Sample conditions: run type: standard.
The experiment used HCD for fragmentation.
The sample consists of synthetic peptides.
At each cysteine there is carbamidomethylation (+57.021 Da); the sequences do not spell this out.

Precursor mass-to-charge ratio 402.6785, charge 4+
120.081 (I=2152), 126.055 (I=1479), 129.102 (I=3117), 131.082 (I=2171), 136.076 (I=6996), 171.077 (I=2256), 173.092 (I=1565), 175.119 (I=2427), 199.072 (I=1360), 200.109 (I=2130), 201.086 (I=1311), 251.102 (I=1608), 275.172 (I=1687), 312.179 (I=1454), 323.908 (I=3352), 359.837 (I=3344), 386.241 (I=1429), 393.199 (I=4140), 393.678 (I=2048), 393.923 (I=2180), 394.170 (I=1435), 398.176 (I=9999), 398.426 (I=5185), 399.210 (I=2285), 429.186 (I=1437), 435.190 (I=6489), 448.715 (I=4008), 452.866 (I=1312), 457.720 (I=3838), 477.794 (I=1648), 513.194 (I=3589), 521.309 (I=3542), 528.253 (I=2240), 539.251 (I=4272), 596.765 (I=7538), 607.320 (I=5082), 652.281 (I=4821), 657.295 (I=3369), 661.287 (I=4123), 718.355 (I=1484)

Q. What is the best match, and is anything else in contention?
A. QSAEDYEKEESHR, probability 99%

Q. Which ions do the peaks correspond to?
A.
| m/z | ion |
|---|---|
| 136.08 | Imm-Y |
| 173.09 | int(AE-CO) |
| 175.12 | y(1)+ |
| 199.07 | b(2)-NH3+ |
| 200.11 | y(3)++ |
| 201.09 | int(AE) |
| 312.18 | y(2)+ |
| 359.84 | y(8)+++ |
| 393.20 | y(6)++ |
| 398.18 | y(9)+++ |
| 398.43 | p-NH3++++ |
| 399.21 | y(3)+ |
| 448.72 | y(7)-H2O++ |
| 457.72 | y(7)++ |
| 513.19 | b(5)-H2O+ |
| 528.25 | y(4)+ |
| 539.25 | y(8)++ |
| 596.77 | y(9)++ |
| 652.28 | y(10)-H2O++ |
| 657.30 | y(5)+ |
| 661.29 | y(10)++ |

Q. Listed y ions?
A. y1, y2, y3, y4, y5, y6, y7, y8, y9 and y10.